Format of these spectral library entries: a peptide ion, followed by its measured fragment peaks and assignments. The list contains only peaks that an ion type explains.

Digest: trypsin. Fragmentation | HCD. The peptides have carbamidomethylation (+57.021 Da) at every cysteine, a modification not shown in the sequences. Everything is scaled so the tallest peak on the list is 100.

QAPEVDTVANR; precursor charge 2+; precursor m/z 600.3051
172.108	26	a2
175.119	8	y1
182.093	30	b2-H2O
183.076	4	b2-NH3
199.108	14	int. PE-CO
200.103	14	b2
227.103	37	int. PE
280.130	5	b3-NH3
289.162	3	y2
326.172	9	int. PEV
360.199	11	y3
409.172	6	b4-NH3
441.199	8	int. PEVD
459.269	8	y4
491.752	9	y9-H2O++
500.757	46	y9++
560.316	28	y5
591.300	23	parent-H2O++
675.343	42	y6
756.402	2	y7-H2O
774.412	44	y7
822.399	2	b8-H2O
885.448	3	y8-H2O
903.454	20	y8
983.487	3	y9-NH3
1000.507	100	y9
1071.546	3	y10
Match confidence: 99%